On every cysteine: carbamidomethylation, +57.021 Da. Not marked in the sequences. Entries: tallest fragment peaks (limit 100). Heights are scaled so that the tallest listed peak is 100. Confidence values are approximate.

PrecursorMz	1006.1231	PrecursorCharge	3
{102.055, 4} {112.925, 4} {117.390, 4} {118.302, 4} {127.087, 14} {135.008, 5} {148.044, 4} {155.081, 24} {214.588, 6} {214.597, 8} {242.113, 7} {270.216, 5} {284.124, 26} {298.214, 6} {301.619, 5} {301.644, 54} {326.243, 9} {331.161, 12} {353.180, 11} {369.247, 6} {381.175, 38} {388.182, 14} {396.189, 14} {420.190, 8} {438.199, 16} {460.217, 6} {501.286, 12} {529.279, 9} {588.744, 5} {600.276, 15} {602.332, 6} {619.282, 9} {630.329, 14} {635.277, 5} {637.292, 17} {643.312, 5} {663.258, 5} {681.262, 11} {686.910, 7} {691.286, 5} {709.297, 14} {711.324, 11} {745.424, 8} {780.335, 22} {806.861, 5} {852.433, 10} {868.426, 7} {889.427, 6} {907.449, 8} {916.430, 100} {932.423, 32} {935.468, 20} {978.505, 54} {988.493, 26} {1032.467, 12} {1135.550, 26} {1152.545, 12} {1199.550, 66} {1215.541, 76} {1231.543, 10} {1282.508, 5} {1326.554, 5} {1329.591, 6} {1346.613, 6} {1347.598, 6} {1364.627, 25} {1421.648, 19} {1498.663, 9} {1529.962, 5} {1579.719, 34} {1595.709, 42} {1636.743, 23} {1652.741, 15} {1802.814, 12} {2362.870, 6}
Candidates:
1) GPPGPSGSP[Oxidation]GPQGFQGPP[Oxidation]GEPGEP[Oxidation]GASGAMGPR, probability 35%
2) something unlisted, probability 65%
Fragment assignments:
916.430	y10
1199.550	y13
600.276	y13++
1498.663	y16
1595.709	y17
1652.741	y18
155.081	b2
637.292	b8
1032.467	b12
1364.627	b15
1421.648	b16
619.282	b8-H2O
1346.613	b15-H2O
1347.598	b15-NH3
127.087	a2
242.113	internal GPS
284.124	internal GEP
396.189	internal P[Oxidation]GPQ
102.055	Imm-E

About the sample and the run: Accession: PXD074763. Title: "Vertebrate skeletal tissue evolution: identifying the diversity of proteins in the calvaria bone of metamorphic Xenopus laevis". The specimen is from Xenopus laevis. Conditions of this sample: material: calvaria bone (frontoparietal); time: stage NF60 (metamorphic tadpole). Digestion: trypsin. MS instrument: Q Exactive HF-X. Fragment m/z values are singly charged equivalents where a charge could be assigned, and as recorded otherwise.